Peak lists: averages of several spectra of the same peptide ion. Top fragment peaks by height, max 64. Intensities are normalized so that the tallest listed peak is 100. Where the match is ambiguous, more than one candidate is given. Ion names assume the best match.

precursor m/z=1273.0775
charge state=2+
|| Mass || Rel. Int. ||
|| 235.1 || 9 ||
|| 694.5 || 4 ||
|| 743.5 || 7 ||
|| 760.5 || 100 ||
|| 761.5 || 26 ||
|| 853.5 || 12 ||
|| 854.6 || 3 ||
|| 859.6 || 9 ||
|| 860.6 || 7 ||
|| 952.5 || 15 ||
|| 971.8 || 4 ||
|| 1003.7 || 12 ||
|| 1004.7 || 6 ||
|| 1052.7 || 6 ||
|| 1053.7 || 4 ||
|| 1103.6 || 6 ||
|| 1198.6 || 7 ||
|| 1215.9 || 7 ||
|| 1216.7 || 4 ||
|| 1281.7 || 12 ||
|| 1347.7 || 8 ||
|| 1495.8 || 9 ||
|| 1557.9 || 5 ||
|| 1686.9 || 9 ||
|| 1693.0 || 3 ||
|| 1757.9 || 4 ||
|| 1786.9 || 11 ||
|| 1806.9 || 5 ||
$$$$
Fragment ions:
- y8, 760.5
- y9, 859.6
- y11, 1103.6
- y13, 1347.7
- y16, 1693.0
- y17, 1806.9
- y23^2, 1215.9
- b8, 853.5
- b9, 952.5
- b11, 1198.6
- b14, 1557.9
- b15, 1686.9
- y8-NH3, 743.5
- a16, 1757.9
- y8 13C, 761.5
- b8 13C, 854.6
Matches: {"N(deam)NAGFPHNVVFDEDEVPSGVDASK": 0.45, "NN(deam)AGFPHNVVFDEDEVPSGVDASK": 0.30, "NNAGFPHN(deam)VVFDEDEVPSGVDASK": 0.15}

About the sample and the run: The sample material stems from Zea mays. Ions fragmented via HCD. Fragment masses are of low resolution, good to about 0.5 m/z.